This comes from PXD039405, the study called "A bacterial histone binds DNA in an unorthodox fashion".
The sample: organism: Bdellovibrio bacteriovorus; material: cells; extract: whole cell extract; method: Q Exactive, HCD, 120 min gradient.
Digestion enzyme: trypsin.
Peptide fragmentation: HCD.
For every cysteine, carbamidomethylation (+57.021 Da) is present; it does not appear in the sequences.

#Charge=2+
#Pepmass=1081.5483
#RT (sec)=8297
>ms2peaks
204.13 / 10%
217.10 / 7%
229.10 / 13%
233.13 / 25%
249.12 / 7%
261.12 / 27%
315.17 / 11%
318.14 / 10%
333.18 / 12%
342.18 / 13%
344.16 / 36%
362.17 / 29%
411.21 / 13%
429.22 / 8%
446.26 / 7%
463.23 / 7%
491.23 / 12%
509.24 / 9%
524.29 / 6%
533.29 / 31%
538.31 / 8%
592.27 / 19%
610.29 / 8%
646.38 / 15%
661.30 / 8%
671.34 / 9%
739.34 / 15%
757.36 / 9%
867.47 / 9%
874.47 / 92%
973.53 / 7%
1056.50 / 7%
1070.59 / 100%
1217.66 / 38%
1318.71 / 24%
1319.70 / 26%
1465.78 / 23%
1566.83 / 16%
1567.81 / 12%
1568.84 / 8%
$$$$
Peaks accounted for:
204.13  y2
333.18  y3
446.26  y4
533.29  y5
646.38  y6
874.47  y8
1070.59  y10
1217.66  y11
1318.71  y12
1465.78  y13
1566.83  y14
315.17  y3-H2O
217.10  b2-H2O
318.14  b3-H2O
229.10  int PM
233.13  int PY-CO
249.12  int TF
261.12  int PY
342.18  int PMI
344.16  int TPY-H2O
362.17  int TPY
429.22  int PMIS
509.24  int PYTF
538.31  int PVPMI
610.29  int PYTFT
671.34  int PMISIE
757.36  int PYTFTF
Candidate peptides:
#1 FSTPYTFTFPVPMISIEGK, very strong, 99%
Calculated monoisotopic mass: 2161.0806 Da | Bonds covered: 11 of 18 | Source protein: Lipoprotein (B9G79_03730, A0A1Z3N5Q1) | Location: 159-177 | Protein's organism: Bdellovibrio bacteriovorus | Neutral mass: 2161.082 Da | Order not fixed by the main ion series: F1-Y5, P10-V11, P12-M13, G18-K19